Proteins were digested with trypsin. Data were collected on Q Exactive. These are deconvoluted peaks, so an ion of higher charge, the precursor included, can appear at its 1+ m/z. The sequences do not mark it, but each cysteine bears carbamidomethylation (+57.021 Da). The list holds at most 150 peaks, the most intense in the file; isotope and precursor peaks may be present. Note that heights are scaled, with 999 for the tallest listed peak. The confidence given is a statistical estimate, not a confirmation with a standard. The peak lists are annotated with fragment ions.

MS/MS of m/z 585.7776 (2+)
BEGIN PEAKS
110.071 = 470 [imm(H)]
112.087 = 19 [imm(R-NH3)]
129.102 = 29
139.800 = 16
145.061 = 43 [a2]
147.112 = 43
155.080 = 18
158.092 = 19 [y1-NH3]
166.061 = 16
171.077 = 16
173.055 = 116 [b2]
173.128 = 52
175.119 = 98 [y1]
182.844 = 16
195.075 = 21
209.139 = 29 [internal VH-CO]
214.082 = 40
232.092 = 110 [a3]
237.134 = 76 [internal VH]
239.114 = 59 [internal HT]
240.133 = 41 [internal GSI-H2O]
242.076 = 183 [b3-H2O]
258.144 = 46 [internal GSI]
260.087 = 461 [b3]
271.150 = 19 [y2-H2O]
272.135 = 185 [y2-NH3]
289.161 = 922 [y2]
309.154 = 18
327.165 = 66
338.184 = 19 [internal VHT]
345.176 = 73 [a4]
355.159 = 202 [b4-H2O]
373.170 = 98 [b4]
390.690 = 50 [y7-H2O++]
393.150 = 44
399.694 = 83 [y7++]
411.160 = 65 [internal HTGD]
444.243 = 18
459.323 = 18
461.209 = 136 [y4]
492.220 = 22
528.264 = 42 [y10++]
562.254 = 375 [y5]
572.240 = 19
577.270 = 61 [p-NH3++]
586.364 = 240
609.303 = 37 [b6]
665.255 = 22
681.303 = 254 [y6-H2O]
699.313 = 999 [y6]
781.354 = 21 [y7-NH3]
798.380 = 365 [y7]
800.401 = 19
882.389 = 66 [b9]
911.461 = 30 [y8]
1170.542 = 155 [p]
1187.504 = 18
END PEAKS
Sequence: DGSIVHTGDNR
ID confidence: 0.99
Close rivals: none
Formula: C46H75N17O19
Calculated monoisotopic mass: 1169.5425 Da
Precursor error: -1.6 ppm
Bonds covered: 9 of 10
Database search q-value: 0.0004
Observed mass: 1169.541 Da
Order not fixed by the main ion series: G8-D9